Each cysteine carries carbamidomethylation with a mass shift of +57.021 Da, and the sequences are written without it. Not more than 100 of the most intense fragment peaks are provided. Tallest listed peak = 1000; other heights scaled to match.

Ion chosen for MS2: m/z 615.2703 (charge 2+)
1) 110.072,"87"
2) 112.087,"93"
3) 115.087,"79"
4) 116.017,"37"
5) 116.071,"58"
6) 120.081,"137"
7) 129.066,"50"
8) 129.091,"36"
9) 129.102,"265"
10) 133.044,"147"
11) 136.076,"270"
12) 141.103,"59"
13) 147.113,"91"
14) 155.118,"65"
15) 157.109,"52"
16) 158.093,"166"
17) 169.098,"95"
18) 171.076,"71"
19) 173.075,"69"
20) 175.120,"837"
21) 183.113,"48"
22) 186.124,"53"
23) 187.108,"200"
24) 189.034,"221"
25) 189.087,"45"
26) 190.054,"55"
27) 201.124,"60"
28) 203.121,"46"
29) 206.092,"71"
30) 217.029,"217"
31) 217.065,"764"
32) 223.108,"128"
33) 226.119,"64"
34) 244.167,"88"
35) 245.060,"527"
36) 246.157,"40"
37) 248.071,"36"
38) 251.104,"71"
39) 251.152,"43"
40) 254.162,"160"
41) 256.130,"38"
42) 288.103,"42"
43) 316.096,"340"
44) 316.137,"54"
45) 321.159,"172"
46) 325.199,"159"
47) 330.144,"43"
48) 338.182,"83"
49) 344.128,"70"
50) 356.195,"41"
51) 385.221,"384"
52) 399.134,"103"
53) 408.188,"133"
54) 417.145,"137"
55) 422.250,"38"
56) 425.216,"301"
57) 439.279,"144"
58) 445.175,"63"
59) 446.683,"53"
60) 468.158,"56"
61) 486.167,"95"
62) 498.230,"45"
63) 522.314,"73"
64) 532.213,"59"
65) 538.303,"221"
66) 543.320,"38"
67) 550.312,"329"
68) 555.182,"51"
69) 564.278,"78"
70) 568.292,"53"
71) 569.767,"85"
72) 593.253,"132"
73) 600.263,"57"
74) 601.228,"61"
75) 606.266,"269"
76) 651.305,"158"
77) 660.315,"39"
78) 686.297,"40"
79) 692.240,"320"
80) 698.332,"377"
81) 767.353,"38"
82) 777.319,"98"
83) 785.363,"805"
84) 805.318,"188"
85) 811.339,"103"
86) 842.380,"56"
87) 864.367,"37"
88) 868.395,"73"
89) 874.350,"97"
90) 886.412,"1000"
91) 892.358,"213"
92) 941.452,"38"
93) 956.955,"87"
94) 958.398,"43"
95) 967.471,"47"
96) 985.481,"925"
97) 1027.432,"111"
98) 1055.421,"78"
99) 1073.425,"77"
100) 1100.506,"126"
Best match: M[Oxidation]D[Dehydrated]VTSCISYR
Match confidence: 90%
Mods: oxidation on M1 and dehydration on D2
Theoretical neutral mass: 1228.5216 Da
Error: +3.6 ppm
Cleavages seen: 8 of 9
Precursor neutral mass: 1228.526 Da
Order taken from the database: M1-D2
Peaks accounted for:
y(1)+	175.120
y(2)+	338.182
y(3)+	425.216
y(4)+	538.303
y(5)+	698.332
y(6)+	785.363
y(7)+	886.412
y(8)+	985.481
b(2)+	245.060
b(3)+	344.128
b(4)+	445.175
b(5)+	532.213
b(6)+	692.240
b(7)+	805.318
b(8)+	892.358
b(9)+	1055.421
y(1)-H2O+	157.109
y(1)-NH3+	158.093
y(2)-NH3+	321.159
y(3)-NH3+	408.188
y(6)-H2O+	767.353
y(7)-H2O+	868.395
y(8)-H2O+	967.471
b(8)-H2O+	874.350
a(2)+	217.065
a(3)+	316.137
a(8)+	864.367
a(9)+	1027.432
precursor-H2O++	606.266
internal TS-H2O	171.076
internal VT-H2O	183.113
internal TS	189.087
internal VT	201.124
internal SY-CO	223.108
internal SC	248.071
internal SY	251.104
immonium R-NH3	112.087
immonium C(cam)	133.044
immonium Y	136.076

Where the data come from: The sample originates from Homo sapiens. Sample details: strain: 293T; material: cell lysate; genotype: FLAG-DDHD2 overexpression; treatment: oleic acid; extract: anti-FLAG immunoprecipitation. The enzyme used for digestion was trypsin. Acquisition details: instrument Orbitrap Fusion Lumos, fragmentation HCD.